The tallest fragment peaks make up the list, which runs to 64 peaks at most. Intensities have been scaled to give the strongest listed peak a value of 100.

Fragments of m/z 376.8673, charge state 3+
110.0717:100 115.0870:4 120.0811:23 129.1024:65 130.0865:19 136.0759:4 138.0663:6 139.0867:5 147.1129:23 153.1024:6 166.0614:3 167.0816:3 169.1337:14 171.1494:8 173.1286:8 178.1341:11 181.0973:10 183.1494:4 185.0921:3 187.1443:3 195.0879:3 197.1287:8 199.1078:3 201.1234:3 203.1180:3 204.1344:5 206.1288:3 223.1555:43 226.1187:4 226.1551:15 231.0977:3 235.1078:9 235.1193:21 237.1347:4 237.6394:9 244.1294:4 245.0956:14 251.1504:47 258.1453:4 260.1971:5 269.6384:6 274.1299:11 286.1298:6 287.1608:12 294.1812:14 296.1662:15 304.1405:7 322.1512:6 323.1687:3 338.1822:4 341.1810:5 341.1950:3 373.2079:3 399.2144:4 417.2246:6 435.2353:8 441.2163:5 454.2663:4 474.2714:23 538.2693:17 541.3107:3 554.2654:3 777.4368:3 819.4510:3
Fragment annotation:
mz,ion
110.07,H immonium
120.08,F immonium
129.10,y1-H2O
130.09,y1-NH3
147.11,y1
223.16,a2
226.16,internal PK
237.64,y4-CH4SO++
244.13,internal KD
245.10,internal PM[Oxidation]
251.15,b2
269.64,y4++
287.16,b5-H2O++
294.18,y2
296.17,b5++
341.18,internal PKD
441.22,y3
454.27,internal LPKD
474.27,y4-CH4SO
538.27,y4
Suggested sequence: HLPKDPM[Oxidation]FK - 99%
Formula: C52H81N13O13S
Error: +0.3 ppm
Bond coverage: 5 of 8
Observed mass: 1127.580 Da
Residues the ladder does not order: H1-L2, P3-D5

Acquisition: Sample origin: Mus musculus. The study measures protein turnover and expression of intestinal epithelial cell proteins in mice by in vivo stable isotope labelling over time. Five intestinal segments are compared, and germ-free mice are compared with conventionally raised mice. The sample: fraction: SAX fraction pH 11. Cleavage enzyme: trypsin. The peptide ions were fragmented by HCD.